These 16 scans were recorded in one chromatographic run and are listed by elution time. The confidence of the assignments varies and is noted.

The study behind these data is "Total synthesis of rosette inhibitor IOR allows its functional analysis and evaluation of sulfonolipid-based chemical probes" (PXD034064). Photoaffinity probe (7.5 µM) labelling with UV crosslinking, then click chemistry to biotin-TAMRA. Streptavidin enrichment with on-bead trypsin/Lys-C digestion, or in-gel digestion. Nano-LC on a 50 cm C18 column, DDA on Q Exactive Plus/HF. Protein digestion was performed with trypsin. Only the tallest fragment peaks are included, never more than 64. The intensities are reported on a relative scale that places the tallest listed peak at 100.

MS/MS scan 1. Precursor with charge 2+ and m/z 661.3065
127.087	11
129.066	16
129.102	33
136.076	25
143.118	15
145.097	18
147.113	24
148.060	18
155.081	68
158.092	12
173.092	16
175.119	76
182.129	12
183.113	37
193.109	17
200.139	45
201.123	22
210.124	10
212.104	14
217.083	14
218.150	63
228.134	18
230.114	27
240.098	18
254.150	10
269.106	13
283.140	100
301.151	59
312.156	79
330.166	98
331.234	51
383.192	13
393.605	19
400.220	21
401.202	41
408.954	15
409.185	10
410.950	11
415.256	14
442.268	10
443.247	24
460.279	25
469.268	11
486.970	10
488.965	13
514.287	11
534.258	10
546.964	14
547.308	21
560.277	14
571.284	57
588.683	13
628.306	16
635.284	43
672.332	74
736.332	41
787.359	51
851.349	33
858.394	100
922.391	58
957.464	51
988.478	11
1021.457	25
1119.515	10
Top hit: ATQVADTPESM(ox)R
Confidence: secure
Could also be: none
Molecular formula: C52H88N16O22S
Precursor error: +0.4 ppm
From protein: Uncharacterized protein (PTSG_06072, F2UDL6)
Annotation: 145.097 a2, 155.081 b2-H2O, 158.092 y1-NH3, 173.092 b2, 175.119 y1, 283.140 b3-H2O, 301.151 b3, 383.192 b4-NH3, 400.220 b4, 409.185 y3, 571.284 y5-CH4SO, 635.284 y5, 672.332 y6-CH4SO, 736.332 y6, 787.359 y7-CH4SO, 851.349 y7, 858.394 y8-CH4SO, 922.391 y8, 957.464 y9-CH4SO, 1021.457 y9

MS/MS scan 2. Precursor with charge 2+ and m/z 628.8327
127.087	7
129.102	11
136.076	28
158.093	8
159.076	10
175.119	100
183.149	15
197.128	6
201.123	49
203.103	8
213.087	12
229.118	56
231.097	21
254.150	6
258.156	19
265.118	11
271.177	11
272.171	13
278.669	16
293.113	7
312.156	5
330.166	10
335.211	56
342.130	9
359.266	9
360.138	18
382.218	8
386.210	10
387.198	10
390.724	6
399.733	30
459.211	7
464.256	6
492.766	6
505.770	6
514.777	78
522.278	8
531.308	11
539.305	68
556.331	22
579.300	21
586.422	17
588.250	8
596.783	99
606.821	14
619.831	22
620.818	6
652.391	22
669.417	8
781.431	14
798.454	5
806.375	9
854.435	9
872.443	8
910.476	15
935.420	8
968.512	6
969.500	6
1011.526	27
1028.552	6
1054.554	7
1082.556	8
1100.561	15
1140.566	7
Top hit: VETEELPQRR
Confidence: secure
Could also be: none
Molecular formula: C52H89N17O19
Precursor error: -1.0 ppm
From protein: RRM domain-containing protein (PTSG_03055, F2U446)
Annotation: 158.093 y1-NH3, 175.119 y1, 201.123 a2, 203.103 int ET-CO, 213.087 int ET-H2O, 229.118 b2, 231.097 int ET, 312.156 b3-H2O, 330.166 b3, 335.211 y5^2, 342.130 int ETE-H2O, 360.138 int ETE, 382.218 int PQR, 390.724 y6-H2O^2, 399.733 y6^2, 459.211 b4, 464.256 y7^2, 505.770 y8-H2O^2, 514.777 y8^2, 539.305 y4-NH3, 556.331 y4, 579.300 y9^2, 588.250 b5, 619.831 parent-H2O^2, 652.391 y5-NH3, 669.417 y5, 781.431 y6-NH3, 798.454 y6, 910.476 y7-NH3, 1011.526 y8-NH3, 1028.552 y8, 1054.554 a9, 1082.556 b9, 1140.566 y9-NH3

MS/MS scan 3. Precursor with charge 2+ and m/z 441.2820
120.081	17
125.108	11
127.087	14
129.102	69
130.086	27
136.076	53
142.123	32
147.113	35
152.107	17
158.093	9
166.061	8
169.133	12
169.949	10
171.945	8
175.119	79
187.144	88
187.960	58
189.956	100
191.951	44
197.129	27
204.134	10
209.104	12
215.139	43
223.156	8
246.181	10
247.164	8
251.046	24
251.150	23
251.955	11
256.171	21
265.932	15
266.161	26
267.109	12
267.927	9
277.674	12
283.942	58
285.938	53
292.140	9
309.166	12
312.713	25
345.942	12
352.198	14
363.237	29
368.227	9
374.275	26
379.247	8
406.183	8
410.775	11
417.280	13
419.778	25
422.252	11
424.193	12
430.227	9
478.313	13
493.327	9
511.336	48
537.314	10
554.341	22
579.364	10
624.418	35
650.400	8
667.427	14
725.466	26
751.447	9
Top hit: unknown

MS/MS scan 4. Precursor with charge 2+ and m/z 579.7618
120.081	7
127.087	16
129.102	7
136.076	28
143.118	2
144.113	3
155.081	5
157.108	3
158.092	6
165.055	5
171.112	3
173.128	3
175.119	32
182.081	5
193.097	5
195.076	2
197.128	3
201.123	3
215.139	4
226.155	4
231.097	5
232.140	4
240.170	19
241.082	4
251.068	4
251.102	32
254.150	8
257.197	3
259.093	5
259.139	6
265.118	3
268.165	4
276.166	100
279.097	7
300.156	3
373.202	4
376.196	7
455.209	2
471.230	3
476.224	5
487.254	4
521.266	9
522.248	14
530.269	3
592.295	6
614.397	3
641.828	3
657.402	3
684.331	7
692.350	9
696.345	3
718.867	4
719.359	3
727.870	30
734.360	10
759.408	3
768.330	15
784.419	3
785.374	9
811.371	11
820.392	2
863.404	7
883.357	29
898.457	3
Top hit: DYEGFRDTR
Confidence: probable
Could also be: none
Molecular formula: C49H71N15O18
Precursor error: -1.0 ppm
From protein: Uncharacterized protein (PTSG_05385, F2UA97)
Annotation: 120.081 F immonium, 136.076 Y immonium, 157.108 y1-H2O, 158.092 y1-NH3, 175.119 y1, 251.102 a2, 259.139 y2-NH3, 276.166 y2, 279.097 b2, 376.196 y6^2, 476.224 int GFRD, 522.248 y8^2, 530.269 y4-NH3, 734.360 y6-NH3, 768.330 b6, 863.404 y7-NH3, 883.357 b7

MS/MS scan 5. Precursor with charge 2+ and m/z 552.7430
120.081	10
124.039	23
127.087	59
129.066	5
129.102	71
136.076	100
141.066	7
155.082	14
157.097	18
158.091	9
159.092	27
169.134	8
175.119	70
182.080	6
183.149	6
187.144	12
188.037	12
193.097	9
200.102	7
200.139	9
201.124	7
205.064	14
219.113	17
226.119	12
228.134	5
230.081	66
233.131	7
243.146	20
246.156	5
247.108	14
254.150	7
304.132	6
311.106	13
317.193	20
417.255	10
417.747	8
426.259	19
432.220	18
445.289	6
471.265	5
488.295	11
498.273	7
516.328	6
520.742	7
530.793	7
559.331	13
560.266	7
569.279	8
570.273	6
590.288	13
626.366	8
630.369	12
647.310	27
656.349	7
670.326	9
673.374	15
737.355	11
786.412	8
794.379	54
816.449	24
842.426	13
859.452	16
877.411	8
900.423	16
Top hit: YM(ox)FSQDAAR
Confidence: probable
Could also be: none
Molecular formula: C47H69N13O16S
Precursor error: +0.8 ppm
From protein: Importin subunit alpha (PTSG_08661, F2UKB4)
Annotation: 120.081 F immonium, 136.076 Y immonium, 158.091 y1-NH3, 175.119 y1, 246.156 y2, 247.108 b2-CH4SO, 311.106 b2, 317.193 y3, 432.220 y4, 520.742 parent-CH4SO^2, 647.310 y6, 794.379 y7, 877.411 y8-CH4SO

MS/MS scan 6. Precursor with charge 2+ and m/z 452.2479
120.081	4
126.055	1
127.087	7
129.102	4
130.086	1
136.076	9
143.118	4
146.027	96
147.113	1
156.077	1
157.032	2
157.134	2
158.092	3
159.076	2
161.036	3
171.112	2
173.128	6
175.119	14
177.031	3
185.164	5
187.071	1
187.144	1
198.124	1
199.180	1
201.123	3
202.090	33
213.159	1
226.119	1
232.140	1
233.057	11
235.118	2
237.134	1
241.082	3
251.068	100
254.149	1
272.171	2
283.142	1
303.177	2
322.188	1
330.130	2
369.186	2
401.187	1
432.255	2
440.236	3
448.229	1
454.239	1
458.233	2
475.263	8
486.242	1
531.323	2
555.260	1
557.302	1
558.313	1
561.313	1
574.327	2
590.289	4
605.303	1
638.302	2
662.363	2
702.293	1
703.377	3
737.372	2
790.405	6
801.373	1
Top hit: ISLDATQR
Confidence: probable
Could also be: none
Molecular formula: C37H66N12O14
Precursor error: -1.0 ppm
From protein: Uncharacterized protein (PTSG_08877, F2UKY8)
Annotation: 158.092 y1-NH3, 173.128 a2, 175.119 y1, 201.123 b2, 303.177 y2, 458.233 y4-NH3, 475.263 y4, 590.289 y5, 703.377 y6, 790.405 y7

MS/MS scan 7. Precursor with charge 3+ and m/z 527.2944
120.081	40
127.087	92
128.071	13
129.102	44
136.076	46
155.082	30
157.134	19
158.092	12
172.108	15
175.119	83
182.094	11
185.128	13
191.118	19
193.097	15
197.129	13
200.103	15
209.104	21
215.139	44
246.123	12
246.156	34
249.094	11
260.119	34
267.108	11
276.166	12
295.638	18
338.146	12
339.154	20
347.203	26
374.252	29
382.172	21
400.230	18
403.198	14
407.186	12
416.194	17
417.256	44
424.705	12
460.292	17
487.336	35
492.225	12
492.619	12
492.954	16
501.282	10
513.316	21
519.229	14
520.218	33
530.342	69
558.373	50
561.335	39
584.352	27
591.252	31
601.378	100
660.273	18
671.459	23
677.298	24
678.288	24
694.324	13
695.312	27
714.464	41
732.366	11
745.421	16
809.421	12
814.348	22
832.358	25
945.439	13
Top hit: unassigned

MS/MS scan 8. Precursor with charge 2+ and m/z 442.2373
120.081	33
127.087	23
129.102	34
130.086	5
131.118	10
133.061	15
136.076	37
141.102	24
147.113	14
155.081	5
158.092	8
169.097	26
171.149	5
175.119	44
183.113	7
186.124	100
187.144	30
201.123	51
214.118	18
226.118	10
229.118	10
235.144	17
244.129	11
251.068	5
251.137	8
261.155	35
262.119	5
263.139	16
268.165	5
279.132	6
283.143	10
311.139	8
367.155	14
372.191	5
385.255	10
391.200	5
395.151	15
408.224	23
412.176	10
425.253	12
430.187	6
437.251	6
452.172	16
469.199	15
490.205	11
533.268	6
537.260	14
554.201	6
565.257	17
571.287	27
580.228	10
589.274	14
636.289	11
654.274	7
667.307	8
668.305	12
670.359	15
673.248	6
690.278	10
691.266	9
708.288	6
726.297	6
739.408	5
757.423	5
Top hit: NVVYFNK
Confidence: probable
Could also be: none
Molecular formula: C42H62N10O11
Precursor error: +0.1 ppm
From protein: EF-hand domain-containing protein (PTSG_08984, F2ULV7)
Annotation: 120.081 F immonium, 129.102 y1-H2O, 130.086 y1-NH3, 136.076 Y immonium, 147.113 y1, 186.124 a2, 214.118 b2, 244.129 y2-NH3, 261.155 y2, 391.200 y3-NH3, 408.224 y3, 571.287 y4, 670.359 y5

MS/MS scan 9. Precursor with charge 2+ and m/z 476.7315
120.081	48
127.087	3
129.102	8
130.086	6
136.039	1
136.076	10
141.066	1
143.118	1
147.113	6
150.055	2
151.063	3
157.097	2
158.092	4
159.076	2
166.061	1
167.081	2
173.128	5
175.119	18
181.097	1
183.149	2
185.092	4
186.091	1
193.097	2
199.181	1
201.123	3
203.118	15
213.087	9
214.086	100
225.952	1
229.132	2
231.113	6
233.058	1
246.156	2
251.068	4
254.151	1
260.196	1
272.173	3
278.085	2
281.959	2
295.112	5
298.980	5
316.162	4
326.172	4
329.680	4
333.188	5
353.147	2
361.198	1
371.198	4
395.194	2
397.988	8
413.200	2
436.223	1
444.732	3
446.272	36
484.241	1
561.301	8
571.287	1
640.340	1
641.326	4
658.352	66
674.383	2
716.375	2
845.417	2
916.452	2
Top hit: FM(ox)PDISAR
Confidence: secure
Could also be: none
Molecular formula: C41H65N11O13S
Precursor error: +0.0 ppm
From protein: Nuclear pore protein (PTSG_11587, F2TWJ9)
Annotation: 120.081 F immonium, 141.066 int SA-H2O, 158.092 y1-NH3, 159.076 int SA, 173.128 int IS-CO, 175.119 y1, 185.092 int PD-CO, 201.123 int IS, 213.087 int PD, 229.132 y2-NH3, 231.113 b2-CH4SO, 246.156 y2, 295.112 b2, 316.162 y3-NH3, 326.172 int PDI, 329.680 y6^2, 333.188 y3, 413.200 int PDIS, 444.732 parent-CH4SO^2, 446.272 y4, 484.241 int PDISA, 561.301 y5, 640.340 y6-H2O, 641.326 y6-NH3, 658.352 y6

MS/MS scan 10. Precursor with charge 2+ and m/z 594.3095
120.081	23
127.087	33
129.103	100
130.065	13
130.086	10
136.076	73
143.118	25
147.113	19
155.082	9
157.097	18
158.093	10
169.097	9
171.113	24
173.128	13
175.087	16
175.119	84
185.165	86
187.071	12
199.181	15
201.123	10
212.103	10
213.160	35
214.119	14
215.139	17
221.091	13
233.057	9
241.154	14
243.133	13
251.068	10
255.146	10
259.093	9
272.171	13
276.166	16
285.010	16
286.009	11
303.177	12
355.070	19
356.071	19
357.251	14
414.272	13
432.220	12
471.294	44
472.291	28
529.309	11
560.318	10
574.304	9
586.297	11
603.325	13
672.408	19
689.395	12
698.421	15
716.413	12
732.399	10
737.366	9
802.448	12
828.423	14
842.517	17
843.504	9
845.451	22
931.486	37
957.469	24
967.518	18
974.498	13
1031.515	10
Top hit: GVGEM(ox)NIGGPLK
Confidence: probable
Could also be: none
Molecular formula: C50H86N14O17S
Precursor error: +2.4 ppm
From protein: GMC family oxidoreductase (GCM10007049_23180, A0A918US04)
Annotation: 129.103 a2, 130.086 y1-NH3, 147.113 y1, 157.097 b2, 212.103 int GGP, 214.119 b3, 357.251 y3, 414.272 y4, 471.294 y5, 698.421 y7, 828.423 y8-NH3, 845.451 y8, 957.469 y9-NH3, 967.518 y10-CH4SO, 974.498 y9, 1031.515 y10

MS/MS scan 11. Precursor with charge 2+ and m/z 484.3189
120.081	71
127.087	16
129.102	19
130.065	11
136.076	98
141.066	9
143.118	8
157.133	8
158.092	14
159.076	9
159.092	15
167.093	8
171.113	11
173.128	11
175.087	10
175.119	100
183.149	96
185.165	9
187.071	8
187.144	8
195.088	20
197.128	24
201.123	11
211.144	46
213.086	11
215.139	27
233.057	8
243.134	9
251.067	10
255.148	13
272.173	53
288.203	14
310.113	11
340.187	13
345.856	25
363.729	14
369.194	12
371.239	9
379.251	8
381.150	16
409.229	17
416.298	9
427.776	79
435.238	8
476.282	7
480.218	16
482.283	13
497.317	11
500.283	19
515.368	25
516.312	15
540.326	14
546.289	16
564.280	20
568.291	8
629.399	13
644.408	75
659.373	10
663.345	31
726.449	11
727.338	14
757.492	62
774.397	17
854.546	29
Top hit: IPLEVLRK
Confidence: probable
Could also be: none
Molecular formula: C45H82N12O11
Precursor error: +0.7 ppm
From protein: asparagine--tRNA ligase (PTSG_08758, F2UKL7)
Annotation: 129.102 y1-H2O, 183.149 a2, 211.144 b2, 340.187 int PLE, 379.251 y6^2, 416.298 y3, 427.776 y7^2, 515.368 y4, 644.408 y5, 757.492 y6, 854.546 y7

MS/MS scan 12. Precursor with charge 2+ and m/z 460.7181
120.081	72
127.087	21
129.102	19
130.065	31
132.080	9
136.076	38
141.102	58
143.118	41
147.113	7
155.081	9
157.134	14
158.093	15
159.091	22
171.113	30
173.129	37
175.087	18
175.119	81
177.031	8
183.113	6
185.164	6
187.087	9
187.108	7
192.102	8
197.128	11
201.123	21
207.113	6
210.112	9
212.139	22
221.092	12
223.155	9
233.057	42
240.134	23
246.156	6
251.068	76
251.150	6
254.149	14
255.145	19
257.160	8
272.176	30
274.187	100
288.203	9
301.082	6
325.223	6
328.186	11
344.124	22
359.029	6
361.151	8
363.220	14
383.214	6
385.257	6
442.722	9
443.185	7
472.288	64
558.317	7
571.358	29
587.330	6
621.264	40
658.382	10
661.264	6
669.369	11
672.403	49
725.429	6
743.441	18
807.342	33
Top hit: IWCEDVR
Confidence: favoured
Could also be: none
Annotation: 158.093 y1-NH3, 159.091 W immonium, 175.119 y1, 257.160 y2-NH3, 272.176 a2, 274.187 y2, 621.264 y5, 807.342 y6

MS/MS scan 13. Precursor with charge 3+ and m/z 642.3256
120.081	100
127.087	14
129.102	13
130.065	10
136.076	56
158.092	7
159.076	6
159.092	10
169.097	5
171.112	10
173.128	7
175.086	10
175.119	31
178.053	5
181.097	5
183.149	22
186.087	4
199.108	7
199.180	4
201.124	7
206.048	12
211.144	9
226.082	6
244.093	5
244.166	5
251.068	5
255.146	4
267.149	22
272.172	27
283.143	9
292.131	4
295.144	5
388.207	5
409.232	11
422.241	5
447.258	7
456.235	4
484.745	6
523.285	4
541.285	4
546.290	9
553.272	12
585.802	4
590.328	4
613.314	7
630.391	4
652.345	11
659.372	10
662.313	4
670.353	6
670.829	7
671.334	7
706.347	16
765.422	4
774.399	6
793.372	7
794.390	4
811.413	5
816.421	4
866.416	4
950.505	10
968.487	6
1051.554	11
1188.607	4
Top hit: FFSLNQHTGQLVYQSR
Confidence: probable
Could also be: none
Molecular formula: C87H129N25O25
Precursor error: -2.2 ppm
From protein: Uncharacterized protein (PTSG_06342, F2UCM5)
Annotation: 120.081 F immonium, 136.076 Y immonium, 158.092 y1-NH3, 159.076 int TG, 173.128 int SL-CO, 175.119 y1, 186.087 int GQ, 201.124 int SL, 267.149 a2, 292.131 int YQ, 295.144 b2, 553.272 y4, 585.802 y10-H2O^2, 652.345 y5, 765.422 y6, 950.505 y8, 1051.554 y9, 1188.607 y10

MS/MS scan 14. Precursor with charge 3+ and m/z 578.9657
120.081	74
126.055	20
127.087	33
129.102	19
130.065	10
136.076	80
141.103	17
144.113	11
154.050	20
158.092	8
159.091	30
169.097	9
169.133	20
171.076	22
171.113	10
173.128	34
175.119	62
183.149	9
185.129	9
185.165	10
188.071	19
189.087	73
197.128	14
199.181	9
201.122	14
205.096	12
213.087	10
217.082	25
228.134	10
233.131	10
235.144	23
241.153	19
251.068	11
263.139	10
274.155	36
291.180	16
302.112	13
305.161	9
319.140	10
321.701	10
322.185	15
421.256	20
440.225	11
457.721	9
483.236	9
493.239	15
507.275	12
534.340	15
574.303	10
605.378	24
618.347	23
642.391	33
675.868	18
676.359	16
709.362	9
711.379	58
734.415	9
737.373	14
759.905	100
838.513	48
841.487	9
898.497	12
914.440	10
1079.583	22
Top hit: SEPADRPTFEALVFR
Confidence: secure
Could also be: none
Molecular formula: C78H119N21O24
Precursor error: +0.9 ppm
From protein: non-specific protein-tyrosine kinase (PTSG_04679, F2U842)
Annotation: 120.081 F immonium, 141.103 int PA-CO, 158.092 y1-NH3, 169.097 int PA, 175.119 y1, 185.129 int AL, 189.087 a2, 217.082 b2, 305.161 y2-NH3, 322.185 y2, 421.256 y3, 440.225 int PADR, 534.340 y4, 605.378 y5, 618.347 y10^2, 675.868 y11^2, 711.379 y12^2, 734.415 y6, 759.905 y13^2, 1079.583 y9

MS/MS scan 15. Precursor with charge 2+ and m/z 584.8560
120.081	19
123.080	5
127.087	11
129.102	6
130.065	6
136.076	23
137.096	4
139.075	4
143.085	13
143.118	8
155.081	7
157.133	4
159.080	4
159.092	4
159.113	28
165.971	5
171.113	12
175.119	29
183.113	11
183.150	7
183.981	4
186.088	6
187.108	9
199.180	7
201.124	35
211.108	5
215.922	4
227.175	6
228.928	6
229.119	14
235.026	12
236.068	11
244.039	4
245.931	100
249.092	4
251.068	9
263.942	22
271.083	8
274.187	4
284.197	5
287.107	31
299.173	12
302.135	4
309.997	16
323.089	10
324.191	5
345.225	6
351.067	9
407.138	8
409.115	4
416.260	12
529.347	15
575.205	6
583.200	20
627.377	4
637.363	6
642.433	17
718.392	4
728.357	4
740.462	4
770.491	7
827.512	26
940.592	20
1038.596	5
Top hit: EVLGQLLAAVR
Confidence: secure
Could also be: none
Molecular formula: C52H93N15O15
Precursor error: -0.1 ppm
From protein: Cleavage and polyadenylation specificity factor subunit 2 (PTSG_02804, F2U3D6)
Annotation: 175.119 y1, 201.124 a2, 211.108 b2-H2O, 229.119 b2, 274.187 y2, 299.173 int LGQ, 324.191 b3-H2O, 345.225 y3, 416.260 y4, 529.347 y5, 642.433 y6, 770.491 y7, 827.512 y8, 940.592 y9

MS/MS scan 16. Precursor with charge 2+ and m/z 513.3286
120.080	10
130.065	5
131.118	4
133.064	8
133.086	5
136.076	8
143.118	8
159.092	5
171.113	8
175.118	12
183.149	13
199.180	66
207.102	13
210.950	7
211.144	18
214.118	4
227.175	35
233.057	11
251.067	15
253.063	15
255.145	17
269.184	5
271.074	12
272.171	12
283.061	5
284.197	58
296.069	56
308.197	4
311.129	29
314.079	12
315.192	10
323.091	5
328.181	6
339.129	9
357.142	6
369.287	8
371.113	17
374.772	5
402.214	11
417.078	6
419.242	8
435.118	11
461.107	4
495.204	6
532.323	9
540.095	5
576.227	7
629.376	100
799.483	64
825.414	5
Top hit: LLGLPIFPR
Confidence: secure
Could also be: none
Molecular formula: C51H84N12O10
Precursor error: -0.7 ppm
From protein: U-box domain-containing protein (PTSG_02966, F2U3V4)
Annotation: 120.080 F immonium, 143.118 int LG-CO, 171.113 int LG, 175.118 y1, 183.149 int LP-CO, 199.180 a2, 211.144 int LP, 227.175 b2, 255.145 y2-NH3, 272.171 y2, 284.197 b3, 315.192 y5^2, 402.214 y3-NH3, 419.242 y3, 532.323 y4, 629.376 y5, 799.483 y7